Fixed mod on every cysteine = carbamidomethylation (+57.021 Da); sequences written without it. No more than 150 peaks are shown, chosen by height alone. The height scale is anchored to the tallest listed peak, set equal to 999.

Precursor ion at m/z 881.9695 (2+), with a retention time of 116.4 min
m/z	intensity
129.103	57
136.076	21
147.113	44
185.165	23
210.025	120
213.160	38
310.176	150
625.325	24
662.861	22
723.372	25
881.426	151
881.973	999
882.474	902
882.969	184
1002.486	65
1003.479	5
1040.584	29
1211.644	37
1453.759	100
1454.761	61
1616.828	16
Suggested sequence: IVVSDRGLAEGNLEYK
Confidence: fairly high, 90%
Mass error: -0.9 ppm
Matched intensity: 89%
Bonds covered: 7 of 15
Protein match: Proline--tRNA ligase (proS, Q88NK2)
Location: 531-546
Organism: Pseudomonas putida
Residues the ladder does not order: I1-V2, V3-D5, R6-E10, G11-N12
What each peak is: {"147.113": "y1", "310.176": "y2", "723.372": "y6", "625.325": "y11^2", "213.160": "b2", "1040.584": "b10", "1211.644": "b12", "662.861": "b13^2", "1453.759": "b14", "1616.828": "b15", "129.103": "y1-18", "185.165": "a2", "881.973": "prec^2", "136.076": "immonium Y", "882.474": "prec^2 13C", "882.969": "prec^2 13C2", "1454.761": "b14 13C"}

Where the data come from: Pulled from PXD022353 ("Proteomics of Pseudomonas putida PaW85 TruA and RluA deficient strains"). Species sampled: Pseudomonas putida KT2440. Sample conditions: strain: PaW85 (KT2440 isogenic); material: whole cells; genotype: rluA deletion; medium: M9 glucose + casamino acids; time: mid-log phase. The proteins were cleaved with trypsin. Instrument used: LTQ Orbitrap XL.